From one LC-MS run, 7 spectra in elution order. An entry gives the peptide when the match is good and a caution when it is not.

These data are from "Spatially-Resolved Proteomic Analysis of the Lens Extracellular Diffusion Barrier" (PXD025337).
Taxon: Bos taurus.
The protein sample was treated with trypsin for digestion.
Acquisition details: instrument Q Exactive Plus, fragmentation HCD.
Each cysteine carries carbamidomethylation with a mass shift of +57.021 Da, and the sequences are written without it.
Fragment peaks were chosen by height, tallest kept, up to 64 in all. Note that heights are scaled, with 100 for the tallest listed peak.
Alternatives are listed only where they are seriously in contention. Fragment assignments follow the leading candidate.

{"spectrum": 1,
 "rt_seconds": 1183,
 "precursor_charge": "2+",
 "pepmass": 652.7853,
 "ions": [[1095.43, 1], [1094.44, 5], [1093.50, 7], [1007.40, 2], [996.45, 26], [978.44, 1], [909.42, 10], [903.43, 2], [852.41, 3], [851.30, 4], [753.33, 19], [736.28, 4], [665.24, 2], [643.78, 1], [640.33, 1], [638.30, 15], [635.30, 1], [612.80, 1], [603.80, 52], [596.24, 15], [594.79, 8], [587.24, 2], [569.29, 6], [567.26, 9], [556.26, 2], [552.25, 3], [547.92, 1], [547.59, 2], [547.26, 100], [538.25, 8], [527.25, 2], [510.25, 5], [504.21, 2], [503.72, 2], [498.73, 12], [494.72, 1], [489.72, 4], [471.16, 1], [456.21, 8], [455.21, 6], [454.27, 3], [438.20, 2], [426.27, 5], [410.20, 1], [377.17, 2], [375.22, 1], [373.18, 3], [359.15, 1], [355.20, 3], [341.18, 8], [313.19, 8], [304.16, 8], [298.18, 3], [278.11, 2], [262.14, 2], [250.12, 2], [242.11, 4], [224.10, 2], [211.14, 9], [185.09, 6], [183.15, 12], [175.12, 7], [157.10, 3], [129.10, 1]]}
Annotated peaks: 129.10 (internal GV-CO), 157.10 (internal GV), 175.12 (y1), 183.15 (a2), 185.09 (internal PS), 211.14 (b2), 224.10 (internal PSG-H2O), 242.11 (internal PSG), 298.18 (b3), 304.16 (y2), 341.18 (internal PSGV), 355.20 (b4), 359.15 (internal SGVD), 373.18 (y3-H3PO4), 377.17 (y7-H3PO4²⁺), 426.27 (a5), 454.27 (b5), 455.21 (y9-H3PO4²⁺), 456.21 (internal PSGVD), 471.16 (y3), 498.73 (y10-H3PO4²⁺), 504.21 (y9²⁺), 510.25 (y4-H3PO4), 527.25 (internal PSGVDA), 547.26 (y11-H3PO4²⁺), 567.26 (y5-H3PO4), 569.29 (b6), 587.24 (y11-H2O²⁺), 596.24 (y11²⁺), 603.80 (prec-H3PO4²⁺), 638.30 (y6-H3PO4), 640.33 (b7), 643.78 (prec-H2O²⁺), 665.24 (y5), 736.28 (y6), 753.33 (y7-H3PO4), 851.30 (y7), 903.43 (b10-H3PO4), 909.42 (y9-H3PO4), 996.45 (y10-H3PO4), 1007.40 (y9), 1093.50 (y11-H3PO4)
Top candidate: IPSGVDAGHS[Phospho]ER
ID confidence: firm, 99%
Mass error: +0.2 ppm | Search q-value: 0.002 | Neutral mass: 1303.556 Da

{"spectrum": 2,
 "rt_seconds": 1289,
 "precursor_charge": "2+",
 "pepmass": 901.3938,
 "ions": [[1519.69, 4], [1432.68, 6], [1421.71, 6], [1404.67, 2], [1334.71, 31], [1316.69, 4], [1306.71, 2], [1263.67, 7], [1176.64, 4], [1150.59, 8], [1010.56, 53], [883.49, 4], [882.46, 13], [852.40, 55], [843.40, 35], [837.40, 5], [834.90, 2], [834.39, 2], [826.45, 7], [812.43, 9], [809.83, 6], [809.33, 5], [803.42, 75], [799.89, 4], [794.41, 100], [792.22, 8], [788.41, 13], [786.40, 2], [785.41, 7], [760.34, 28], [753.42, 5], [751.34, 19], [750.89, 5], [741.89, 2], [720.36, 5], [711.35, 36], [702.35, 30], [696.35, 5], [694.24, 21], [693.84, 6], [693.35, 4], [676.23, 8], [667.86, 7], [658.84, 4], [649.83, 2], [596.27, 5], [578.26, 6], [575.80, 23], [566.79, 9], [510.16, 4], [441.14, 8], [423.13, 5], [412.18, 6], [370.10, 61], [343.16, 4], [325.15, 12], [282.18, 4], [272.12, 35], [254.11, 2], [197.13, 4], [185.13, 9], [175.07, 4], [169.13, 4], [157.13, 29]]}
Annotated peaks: 157.13 (a2), 169.13 (internal PV-CO), 175.07 (y2-H3PO4), 185.13 (b2), 197.13 (internal PV), 272.12 (y3-H3PO4), 282.18 (b3), 343.16 (y4-H3PO4), 370.10 (y3), 423.13 (y4-H2O), 441.14 (y4), 510.16 (y5-H3PO4), 667.86 (b13-H3PO4²⁺), 694.24 (y7-H3PO4), 753.42 (b7), 760.34 (y14-H3PO4²⁺), 792.22 (y7), 799.89 (b15-H3PO4²⁺), 809.33 (y14²⁺), 809.83 (y14²⁺ M+1), 852.40 (prec-H3PO4²⁺), 882.46 (b8), 1010.56 (b9), 1176.64 (b11-H2O), 1263.67 (b12-H3PO4), 1334.71 (b13-H3PO4), 1432.68 (b13), 1519.69 (y14-H3PO4)
Top candidate: AIPVSREEKPSS[Phospho]APS[Phospho]S
ID confidence: tentative, 60%
Runners-up: AIPVSREEKPS[Phospho]SAPS[Phospho]S [tentative, 40%]
Same sequence; the site is what is uncertain.
Neutral mass: 1800.773 Da

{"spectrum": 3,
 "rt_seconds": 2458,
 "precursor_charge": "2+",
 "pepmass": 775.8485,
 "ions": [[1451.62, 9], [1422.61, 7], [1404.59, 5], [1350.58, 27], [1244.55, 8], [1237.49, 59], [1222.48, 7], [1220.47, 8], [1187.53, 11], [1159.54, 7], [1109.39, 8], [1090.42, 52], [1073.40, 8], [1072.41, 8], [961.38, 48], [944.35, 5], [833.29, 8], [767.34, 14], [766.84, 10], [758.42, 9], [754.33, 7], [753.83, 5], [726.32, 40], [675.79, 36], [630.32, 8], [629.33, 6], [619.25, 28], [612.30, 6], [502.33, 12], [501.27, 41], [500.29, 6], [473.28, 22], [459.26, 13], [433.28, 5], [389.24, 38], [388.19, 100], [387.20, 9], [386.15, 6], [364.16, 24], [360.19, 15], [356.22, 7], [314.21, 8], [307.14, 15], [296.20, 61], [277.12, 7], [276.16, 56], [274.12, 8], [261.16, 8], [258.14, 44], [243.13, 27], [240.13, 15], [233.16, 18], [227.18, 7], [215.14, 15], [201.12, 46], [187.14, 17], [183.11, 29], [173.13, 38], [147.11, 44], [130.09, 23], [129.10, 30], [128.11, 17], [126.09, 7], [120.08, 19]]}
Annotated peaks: 120.08 (immonium F), 129.10 (y1-H2O), 130.09 (y1-NH3), 147.11 (y1), 173.13 (a2), 183.11 (b2-H2O), 187.14 (internal TL-CO), 201.12 (b2), 215.14 (internal TL), 233.16 (internal LF-CO), 261.16 (internal LF), 277.12 (internal FE), 296.20 (b3-H2O), 307.14 (y2), 314.21 (b3), 364.16 (y3), 619.25 (y10²⁺), 629.33 (b6-H2O), 675.79 (y11²⁺), 726.32 (y12²⁺), 766.84 (prec-H2O²⁺), 767.34 (prec-NH3²⁺), 944.35 (y8-NH3), 961.38 (y8), 1072.41 (y9-H2O), 1073.40 (y9-NH3), 1090.42 (y9), 1159.54 (a10), 1187.53 (b10), 1220.47 (y10-NH3), 1237.49 (y10), 1244.55 (b11), 1350.58 (y11), 1404.59 (b12), 1451.62 (y12)
Top candidate: VTLFEGENFQGCK and a sodium ion in place of a proton (+21.982 Da), position not fixed by the fragments
ID confidence: good, 90%
Neutral mass: 1549.682 Da

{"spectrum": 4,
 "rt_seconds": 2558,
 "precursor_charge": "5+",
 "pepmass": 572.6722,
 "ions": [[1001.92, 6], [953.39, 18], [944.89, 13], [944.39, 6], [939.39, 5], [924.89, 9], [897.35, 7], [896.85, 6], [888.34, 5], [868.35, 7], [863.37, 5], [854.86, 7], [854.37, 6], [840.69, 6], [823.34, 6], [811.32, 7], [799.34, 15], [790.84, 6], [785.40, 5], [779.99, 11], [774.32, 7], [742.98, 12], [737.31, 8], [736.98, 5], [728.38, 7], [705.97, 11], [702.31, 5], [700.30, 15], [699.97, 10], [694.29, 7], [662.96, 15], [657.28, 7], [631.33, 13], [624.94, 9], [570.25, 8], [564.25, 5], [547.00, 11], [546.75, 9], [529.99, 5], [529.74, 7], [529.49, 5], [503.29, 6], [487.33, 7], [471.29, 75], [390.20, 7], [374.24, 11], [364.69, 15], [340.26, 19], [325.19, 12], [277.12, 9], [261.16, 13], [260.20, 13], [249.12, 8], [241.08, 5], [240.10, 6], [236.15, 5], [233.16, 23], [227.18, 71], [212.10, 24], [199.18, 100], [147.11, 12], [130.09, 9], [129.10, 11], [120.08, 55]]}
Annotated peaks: 120.08 (immonium F), 129.10 (y1-H2O), 130.09 (y1-NH3), 147.11 (y1), 199.18 (a2), 212.10 (internal PN), 227.18 (b2), 233.16 (internal IF-CO), 236.15 (y4²⁺), 249.12 (internal FE-CO), 260.20 (y2), 261.16 (internal IF), 277.12 (internal FE), 325.19 (internal PNL), 340.26 (b3), 364.69 (y6²⁺), 374.24 (y3), 390.20 (internal IFE), 471.29 (y4), 487.33 (b4), 503.29 (internal IIFE), 624.94 (y16³⁺), 631.33 (y5), 662.96 (y17³⁺), 702.31 (y12²⁺), 705.97 (y18³⁺), 728.38 (y6), 785.40 (y7), 790.84 (y14-NH3²⁺), 799.34 (y14²⁺), 840.69 (y21³⁺), 854.37 (y15-H2O²⁺), 854.86 (y15-NH3²⁺), 863.37 (y15²⁺)
Top candidate: IIIFEQENFQGHSHELNGPCPNLK, carrying a potassium ion in place of a proton (+37.956 Da) at an undetermined site
ID confidence: good, 90%
Neutral mass: 2858.325 Da

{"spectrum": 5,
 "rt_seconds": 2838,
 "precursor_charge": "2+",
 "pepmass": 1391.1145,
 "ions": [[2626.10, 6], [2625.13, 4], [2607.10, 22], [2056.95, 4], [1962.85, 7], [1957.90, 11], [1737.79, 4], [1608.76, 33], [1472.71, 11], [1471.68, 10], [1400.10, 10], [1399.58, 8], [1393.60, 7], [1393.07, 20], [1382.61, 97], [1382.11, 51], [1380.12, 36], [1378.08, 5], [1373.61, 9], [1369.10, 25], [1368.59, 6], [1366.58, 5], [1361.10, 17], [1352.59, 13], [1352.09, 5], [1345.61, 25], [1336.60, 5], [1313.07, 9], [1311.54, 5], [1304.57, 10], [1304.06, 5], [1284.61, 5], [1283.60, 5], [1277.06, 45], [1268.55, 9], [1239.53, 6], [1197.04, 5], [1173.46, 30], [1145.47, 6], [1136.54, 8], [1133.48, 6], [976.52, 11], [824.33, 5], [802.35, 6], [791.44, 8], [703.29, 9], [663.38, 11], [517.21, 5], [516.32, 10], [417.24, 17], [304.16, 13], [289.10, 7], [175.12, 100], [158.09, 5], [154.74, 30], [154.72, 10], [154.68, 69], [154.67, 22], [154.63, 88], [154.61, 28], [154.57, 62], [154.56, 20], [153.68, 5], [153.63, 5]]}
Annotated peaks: no assignments
Top candidate: no confident match
Neutral mass: 2780.214 Da

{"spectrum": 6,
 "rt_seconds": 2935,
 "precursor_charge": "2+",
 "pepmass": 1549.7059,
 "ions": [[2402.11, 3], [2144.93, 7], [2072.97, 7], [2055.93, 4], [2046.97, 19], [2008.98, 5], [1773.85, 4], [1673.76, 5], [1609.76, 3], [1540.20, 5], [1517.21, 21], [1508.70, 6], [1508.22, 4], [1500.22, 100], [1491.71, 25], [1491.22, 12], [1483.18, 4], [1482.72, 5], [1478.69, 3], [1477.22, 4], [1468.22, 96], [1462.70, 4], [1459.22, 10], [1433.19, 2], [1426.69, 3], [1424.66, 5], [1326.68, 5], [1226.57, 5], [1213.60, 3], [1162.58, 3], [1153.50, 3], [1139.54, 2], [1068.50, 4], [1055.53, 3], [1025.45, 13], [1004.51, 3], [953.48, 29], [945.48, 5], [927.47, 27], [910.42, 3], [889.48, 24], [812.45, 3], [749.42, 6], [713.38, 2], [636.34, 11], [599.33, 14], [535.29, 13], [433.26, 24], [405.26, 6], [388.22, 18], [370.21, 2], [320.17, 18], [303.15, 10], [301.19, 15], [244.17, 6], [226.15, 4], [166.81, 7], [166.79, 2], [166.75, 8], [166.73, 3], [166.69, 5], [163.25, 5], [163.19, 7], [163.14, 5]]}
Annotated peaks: 226.15 (y2-H2O), 244.17 (y2), 301.19 (y3), 303.15 (b2-NH3), 320.17 (b2), 370.21 (y4-H2O), 388.22 (y4), 405.26 (a3), 433.26 (b3), 535.29 (y5), 599.33 (b5-H3PO4), 636.34 (y6), 713.38 (b6-H3PO4), 749.42 (y7), 889.48 (y9-CH4SO), 910.42 (b7), 927.47 (b8-H3PO4), 953.48 (y9), 1004.51 (y10-CH4SO), 1025.45 (b8), 1055.53 (b9-H3PO4), 1068.50 (y10), 1139.54 (y11), 1153.50 (b9), 1162.58 (y12-CH4SO), 1213.60 (b11-H3PO4), 1226.57 (y12), 1326.68 (b12-H3PO4), 1424.66 (b12), 1426.69 (y14), 1500.22 (prec-H3PO4²⁺), 1517.21 (prec-CH4SO²⁺), 1540.20 (prec-H2O²⁺), 1609.76 (y16-CH4SO), 1673.76 (y16), 1773.85 (b16-H3PO4), 2008.98 (y20-CH4SO), 2046.97 (b19-H3PO4), 2055.93 (y20-NH3), 2072.97 (y20), 2144.93 (b19)
Top candidate: YRLPS[Phospho]NVDQSALSCSLSADGM[Oxidation]LTFSGPK via the M+1 peak
ID confidence: firm, 99%
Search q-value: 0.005 | Neutral mass: 3097.397 Da (M+1 peak)

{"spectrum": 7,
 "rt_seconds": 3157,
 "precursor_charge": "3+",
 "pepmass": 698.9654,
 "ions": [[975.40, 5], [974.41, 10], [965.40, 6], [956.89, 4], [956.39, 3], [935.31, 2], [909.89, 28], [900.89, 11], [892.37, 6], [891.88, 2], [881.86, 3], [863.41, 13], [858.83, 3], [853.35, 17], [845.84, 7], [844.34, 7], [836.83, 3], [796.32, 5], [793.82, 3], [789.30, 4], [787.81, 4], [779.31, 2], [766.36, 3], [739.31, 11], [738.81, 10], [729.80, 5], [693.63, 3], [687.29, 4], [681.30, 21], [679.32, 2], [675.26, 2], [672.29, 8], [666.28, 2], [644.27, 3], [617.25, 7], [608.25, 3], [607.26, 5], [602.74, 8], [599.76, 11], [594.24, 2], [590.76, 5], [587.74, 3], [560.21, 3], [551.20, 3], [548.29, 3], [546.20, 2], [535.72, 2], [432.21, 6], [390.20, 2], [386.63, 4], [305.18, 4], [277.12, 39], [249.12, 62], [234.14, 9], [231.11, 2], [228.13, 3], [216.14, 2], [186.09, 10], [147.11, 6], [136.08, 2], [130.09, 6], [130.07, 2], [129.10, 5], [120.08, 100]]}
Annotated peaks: 120.08 (immonium F), 129.10 (y1-H2O), 130.09 (y1-NH3), 136.08 (immonium Y), 147.11 (y1), 216.14 (y2-H2O), 228.13 (internal LN), 234.14 (y2), 249.12 (a2), 277.12 (b2), 305.18 (y3), 390.20 (b3), 432.21 (y8²⁺), 548.29 (y5), 679.32 (y6), 729.80 (y13-H2O²⁺), 738.81 (y13²⁺), 739.31 (y13²⁺ M+1), 766.36 (y7), 787.81 (y14-NH3²⁺), 796.32 (y14²⁺), 844.34 (y15-H2O²⁺), 853.35 (y15²⁺), 863.41 (y8), 900.89 (y16-H2O²⁺), 909.89 (y16²⁺), 935.31 (b7), 965.40 (y17-H2O²⁺), 974.41 (y17²⁺)
Top candidate: FELNDDYPSLPSMGWASK with a calcium ion in place of two protons (+37.947 Da); the site is not settled
ID confidence: good, 90%
Neutral mass: 2093.874 Da